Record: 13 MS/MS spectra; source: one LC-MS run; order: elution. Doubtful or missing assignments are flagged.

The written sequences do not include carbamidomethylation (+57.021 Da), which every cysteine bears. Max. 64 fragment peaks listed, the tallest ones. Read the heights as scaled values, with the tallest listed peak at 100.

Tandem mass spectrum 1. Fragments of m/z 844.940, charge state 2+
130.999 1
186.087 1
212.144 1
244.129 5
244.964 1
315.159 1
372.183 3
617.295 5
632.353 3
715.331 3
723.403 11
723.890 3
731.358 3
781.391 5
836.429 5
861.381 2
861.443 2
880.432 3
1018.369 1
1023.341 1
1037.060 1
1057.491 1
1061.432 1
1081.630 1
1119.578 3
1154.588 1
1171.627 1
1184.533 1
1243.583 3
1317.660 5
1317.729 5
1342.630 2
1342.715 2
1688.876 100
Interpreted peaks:
m/z 632.353: y6+
m/z 1119.578: y10+
m/z 1317.660: y12+
m/z 372.183: b4+
m/z 1057.491: b10+
m/z 1243.583: b12+
m/z 1342.630: b13+
m/z 715.331: b14++
m/z 836.429: parent-NH3++
Hits:
  GADKPTHNHVGEVSLK (confidence 90%)
Formula: C72H117N23O24
Bond coverage: 6 of 15
Order not shown by the fragments: G1-K4, P5-T6, H7-V10, G11-E12, L15-K16

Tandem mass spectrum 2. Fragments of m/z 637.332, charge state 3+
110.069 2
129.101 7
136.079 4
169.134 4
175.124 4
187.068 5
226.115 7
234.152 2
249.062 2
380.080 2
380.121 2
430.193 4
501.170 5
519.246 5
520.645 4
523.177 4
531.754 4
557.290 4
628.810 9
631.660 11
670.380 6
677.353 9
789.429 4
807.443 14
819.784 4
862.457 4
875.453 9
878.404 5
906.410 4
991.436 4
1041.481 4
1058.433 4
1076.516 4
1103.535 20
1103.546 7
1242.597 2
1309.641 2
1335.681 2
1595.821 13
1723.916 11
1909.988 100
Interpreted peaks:
m/z 519.246: y4+
m/z 875.453: y7+
m/z 1103.546: y9+
m/z 677.353: y11++
m/z 1595.821: y13+
m/z 1723.916: y14+
m/z 862.457: y14++
m/z 187.068: b2+
m/z 557.290: b5+
m/z 670.380: b6+
m/z 807.443: b7+
m/z 1335.681: y11-H2O+
m/z 789.429: b7-H2O+
m/z 631.660: parent-NH3+++
m/z 110.069: imm H
Hits:
  ADKLELHPMLKDQTDR (confidence 90%)
Formula: C81H136N24O27S
Bond coverage: 7 of 15
Order not shown by the fragments: A1-D2, L4-E5, P8-M9, L10-D12, Q13-R16

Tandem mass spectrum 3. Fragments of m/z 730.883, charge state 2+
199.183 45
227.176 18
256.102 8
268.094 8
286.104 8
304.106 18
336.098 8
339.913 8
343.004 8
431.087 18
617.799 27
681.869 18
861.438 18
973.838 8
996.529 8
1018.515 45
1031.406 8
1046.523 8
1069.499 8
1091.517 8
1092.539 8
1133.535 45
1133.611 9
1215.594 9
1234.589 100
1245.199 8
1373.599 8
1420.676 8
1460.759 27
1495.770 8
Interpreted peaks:
m/z 1018.515: y10+
m/z 1133.535: y11+
m/z 1234.589: y12+
m/z 617.799: y12++
m/z 227.176: b2+
m/z 1215.594: b12+
m/z 1069.499: b11-H2O+
m/z 199.183: a2+
m/z 1460.759: parent+
Hits:
  LITDSADANSVQVK (confidence 90%)
Formula: C61H105N17O24
Bond coverage: 4 of 13
Order not shown by the fragments: S5-Q12, V13-K14

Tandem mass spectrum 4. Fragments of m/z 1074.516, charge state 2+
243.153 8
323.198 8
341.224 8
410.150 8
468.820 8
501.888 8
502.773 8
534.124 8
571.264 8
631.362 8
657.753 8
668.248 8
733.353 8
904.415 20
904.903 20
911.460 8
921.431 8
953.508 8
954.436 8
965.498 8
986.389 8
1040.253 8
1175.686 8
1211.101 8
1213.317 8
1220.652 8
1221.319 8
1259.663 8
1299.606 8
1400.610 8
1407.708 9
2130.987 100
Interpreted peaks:
m/z 733.353: y6+
m/z 904.415: y15++
m/z 341.224: b3+
m/z 911.460: b8+
m/z 1299.606: b11-NH3+
Hits:
  QLVPDDKDYQNVTEEQAR (confidence 60%)
  something unlisted (confidence 40%)

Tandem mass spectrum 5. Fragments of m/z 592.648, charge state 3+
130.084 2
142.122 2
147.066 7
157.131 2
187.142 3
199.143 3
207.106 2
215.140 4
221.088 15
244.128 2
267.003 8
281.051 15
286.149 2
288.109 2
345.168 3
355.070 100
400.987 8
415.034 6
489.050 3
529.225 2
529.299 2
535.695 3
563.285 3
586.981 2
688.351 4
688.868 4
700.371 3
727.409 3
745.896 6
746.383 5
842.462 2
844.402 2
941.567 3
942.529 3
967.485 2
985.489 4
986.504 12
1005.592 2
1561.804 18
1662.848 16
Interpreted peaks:
m/z 745.896: y13++
m/z 1561.804: y14+
m/z 1662.848: y15+
m/z 215.140: b2+
m/z 130.084: y1-NH3+
m/z 244.128: y2-NH3+
m/z 187.142: a2+
m/z 586.981: parent-NH3+++
Hits:
  LTADYLVRPANDVSNK (confidence 90%)
Formula: C77H126N22O26
Bond coverage: 3 of 15
Order not shown by the fragments: D4-K16

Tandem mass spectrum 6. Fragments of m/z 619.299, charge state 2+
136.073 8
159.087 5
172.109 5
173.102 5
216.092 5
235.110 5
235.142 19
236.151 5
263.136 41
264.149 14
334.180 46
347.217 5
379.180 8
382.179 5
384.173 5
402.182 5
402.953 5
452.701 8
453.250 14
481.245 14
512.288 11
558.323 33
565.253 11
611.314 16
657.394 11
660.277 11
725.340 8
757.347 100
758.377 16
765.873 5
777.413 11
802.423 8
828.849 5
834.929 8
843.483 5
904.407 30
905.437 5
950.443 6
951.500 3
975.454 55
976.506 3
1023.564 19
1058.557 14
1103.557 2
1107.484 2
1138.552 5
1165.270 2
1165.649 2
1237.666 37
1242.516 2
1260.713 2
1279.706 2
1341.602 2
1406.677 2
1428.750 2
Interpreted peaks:
m/z 757.347: y7+
m/z 379.180: y7++
m/z 904.407: y8+
m/z 975.454: y9+
m/z 263.136: b2+
m/z 334.180: b3+
m/z 481.245: b4+
m/z 235.142: a2+
m/z 453.250: a4+
m/z 382.179: internal YAF
m/z 136.073: imm Y
Hits:
  VYAFPGEDSPR (confidence 80%)
  something unlisted (confidence 20%)

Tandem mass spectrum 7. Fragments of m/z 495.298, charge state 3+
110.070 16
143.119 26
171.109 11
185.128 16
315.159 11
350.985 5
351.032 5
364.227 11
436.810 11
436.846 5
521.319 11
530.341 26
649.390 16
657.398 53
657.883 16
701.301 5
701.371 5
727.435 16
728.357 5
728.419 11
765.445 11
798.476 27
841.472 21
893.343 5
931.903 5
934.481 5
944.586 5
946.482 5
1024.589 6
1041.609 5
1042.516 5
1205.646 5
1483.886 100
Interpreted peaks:
m/z 530.341: y4+
m/z 944.586: y8+
m/z 1041.609: y9+
m/z 521.319: y9++
m/z 657.398: y12++
m/z 841.472: b9+
m/z 1024.589: y9-NH3+
m/z 143.119: a2+
m/z 1483.886: parent+
Hits:
  GLGSKPMGLINKLR (confidence 90%)
Formula: C65H118N20O17S
Bond coverage: 5 of 13
Order not shown by the fragments: G1-L2, G3-K5, M7-L9, N11-R14

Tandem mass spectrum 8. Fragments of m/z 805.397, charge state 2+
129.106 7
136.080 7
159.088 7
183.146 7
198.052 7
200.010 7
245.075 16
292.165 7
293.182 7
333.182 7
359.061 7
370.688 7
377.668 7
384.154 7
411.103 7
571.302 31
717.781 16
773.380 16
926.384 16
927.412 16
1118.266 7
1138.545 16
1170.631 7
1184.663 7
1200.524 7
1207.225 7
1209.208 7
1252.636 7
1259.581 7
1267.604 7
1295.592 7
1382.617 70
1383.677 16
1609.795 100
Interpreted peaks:
m/z 1138.545: y9+
m/z 1267.604: y10+
m/z 1382.617: y11+
m/z 571.302: b5+
m/z 1609.795: parent+
Hits:
  VKDEVLACYDELR (confidence 90%)
Formula: C69H112N18O24S
Bond coverage: 4 of 12
Order not shown by the fragments: V1-K2, L6-R13

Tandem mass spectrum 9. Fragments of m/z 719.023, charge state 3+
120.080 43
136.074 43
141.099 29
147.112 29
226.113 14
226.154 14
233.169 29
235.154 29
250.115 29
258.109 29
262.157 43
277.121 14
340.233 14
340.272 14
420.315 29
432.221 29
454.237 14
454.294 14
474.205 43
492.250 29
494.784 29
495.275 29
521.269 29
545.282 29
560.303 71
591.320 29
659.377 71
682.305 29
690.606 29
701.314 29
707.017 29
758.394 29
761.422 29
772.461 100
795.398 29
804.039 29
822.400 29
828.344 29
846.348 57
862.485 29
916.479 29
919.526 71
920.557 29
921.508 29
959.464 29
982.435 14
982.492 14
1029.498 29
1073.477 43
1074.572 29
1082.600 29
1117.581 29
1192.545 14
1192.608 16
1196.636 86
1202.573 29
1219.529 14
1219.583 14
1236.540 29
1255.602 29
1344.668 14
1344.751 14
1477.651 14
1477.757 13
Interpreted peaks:
m/z 147.112: y1+
m/z 560.303: y5+
m/z 659.377: y6+
m/z 772.461: y7+
m/z 919.526: y8+
m/z 1082.600: y9+
m/z 1196.636: y11+
m/z 846.348: b7+
m/z 1073.477: b10+
m/z 1236.540: b11+
m/z 120.080: b2-H2O++
m/z 828.344: b7-H2O+
m/z 1219.529: b11-NH3+
m/z 136.074: imm Y
Hits:
  QKEESDELGGYFIVNGIEK (confidence 90%)
Formula: C95H147N23O34
Bond coverage: 8 of 18
Order not shown by the fragments: Q1-E7, N15-E18

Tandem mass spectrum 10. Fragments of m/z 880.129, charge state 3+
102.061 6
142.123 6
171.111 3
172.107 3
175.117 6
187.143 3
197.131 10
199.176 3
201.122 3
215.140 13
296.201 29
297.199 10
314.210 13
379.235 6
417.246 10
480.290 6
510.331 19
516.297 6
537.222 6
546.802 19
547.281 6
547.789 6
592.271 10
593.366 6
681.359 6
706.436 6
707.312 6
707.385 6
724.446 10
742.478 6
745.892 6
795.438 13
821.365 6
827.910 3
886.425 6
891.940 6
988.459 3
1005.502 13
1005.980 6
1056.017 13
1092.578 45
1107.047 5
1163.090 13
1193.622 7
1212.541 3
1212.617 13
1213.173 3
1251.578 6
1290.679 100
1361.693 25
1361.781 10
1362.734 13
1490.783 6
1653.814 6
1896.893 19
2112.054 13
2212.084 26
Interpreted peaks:
m/z 175.117: y1+
m/z 417.246: y3+
m/z 795.438: y7+
m/z 1092.578: y10+
m/z 546.802: y10++
m/z 1193.622: y11+
m/z 1290.679: y12+
m/z 1361.693: y13+
m/z 681.359: y13++
m/z 1490.783: y14+
m/z 745.892: y14++
m/z 1653.814: y15+
m/z 891.940: y16++
m/z 1896.893: y17+
m/z 1005.502: y18++
m/z 1056.017: y19++
m/z 2212.084: y20+
m/z 1163.090: y21++
m/z 1212.617: y22++
m/z 215.140: b2+
m/z 314.210: b3+
m/z 742.478: b7+
m/z 707.385: y6-NH3+
m/z 197.131: b2-H2O+
m/z 296.201: b3-H2O+
m/z 510.331: b5-H2O+
m/z 187.143: a2+
m/z 201.122: internal TV
Hits:
  ITVLTTLNEYEAPTPAEAGHIIER (confidence 99%)
Formula: C117H188N30O39
Bond coverage: 16 of 23
Order not shown by the fragments: I1-T2, P15-E17, A18-I21, I22-E23

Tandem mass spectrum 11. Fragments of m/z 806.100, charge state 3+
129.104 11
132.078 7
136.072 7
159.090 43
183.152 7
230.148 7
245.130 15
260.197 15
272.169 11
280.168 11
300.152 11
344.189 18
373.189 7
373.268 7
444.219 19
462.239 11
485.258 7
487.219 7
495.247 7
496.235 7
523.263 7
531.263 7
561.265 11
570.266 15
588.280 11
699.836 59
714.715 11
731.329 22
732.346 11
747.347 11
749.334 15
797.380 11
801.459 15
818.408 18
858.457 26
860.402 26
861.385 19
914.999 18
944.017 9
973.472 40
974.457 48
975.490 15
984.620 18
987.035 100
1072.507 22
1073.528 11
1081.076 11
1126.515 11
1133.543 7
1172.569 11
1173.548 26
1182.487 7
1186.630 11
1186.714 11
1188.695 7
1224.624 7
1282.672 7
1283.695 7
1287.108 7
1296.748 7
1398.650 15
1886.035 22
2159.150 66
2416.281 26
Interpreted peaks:
m/z 260.197: y2+
m/z 858.457: y15++
m/z 914.999: y16++
m/z 1886.035: y17+
m/z 987.035: y18++
m/z 2159.150: y19+
m/z 444.219: b4+
m/z 531.263: b5+
m/z 588.280: b6+
m/z 974.457: b10+
m/z 129.104: y1-H2O+
m/z 1296.748: y11-H2O+
m/z 570.266: b6-H2O+
m/z 230.148: a3+
m/z 2416.281: parent+
m/z 159.090: imm W
Hits:
  SGIWSGIDASQKPSKVWTDILK (confidence 90%)
Formula: C110H174N28O33
Bond coverage: 7 of 21
Order not shown by the fragments: S1-I3, D8-S10, Q11-I20, L21-K22

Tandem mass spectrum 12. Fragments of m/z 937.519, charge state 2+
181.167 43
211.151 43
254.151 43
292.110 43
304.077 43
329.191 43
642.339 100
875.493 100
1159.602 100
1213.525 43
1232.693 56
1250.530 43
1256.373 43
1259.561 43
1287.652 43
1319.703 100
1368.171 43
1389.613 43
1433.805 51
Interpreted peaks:
m/z 875.493: y7+
m/z 1232.693: y10+
m/z 1319.703: y11+
m/z 642.339: b6+
Hits:
  LLDVNSPFILPFLEEK (confidence 60%)
  something unlisted (confidence 40%)

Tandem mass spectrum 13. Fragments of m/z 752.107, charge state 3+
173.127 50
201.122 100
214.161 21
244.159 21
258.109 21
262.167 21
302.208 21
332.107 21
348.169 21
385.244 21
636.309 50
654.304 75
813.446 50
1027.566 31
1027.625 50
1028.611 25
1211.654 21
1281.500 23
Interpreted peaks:
m/z 813.446: y7+
m/z 1027.566: y9+
m/z 201.122: b2+
m/z 1027.625: b10+
m/z 173.127: a2+
Hits:
  SLVGLIPLYASLTLEPELVAR (confidence 60%)
  something unlisted (confidence 40%)

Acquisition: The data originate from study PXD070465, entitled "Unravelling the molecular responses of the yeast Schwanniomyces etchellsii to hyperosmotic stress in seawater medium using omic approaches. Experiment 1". Sample details: organism: Schwanniomyces etchellsii; strain: CECT 11406; material: yeast cells. The proteins had been digested by trypsin. Acquisition instrument: TripleTOF 6600+.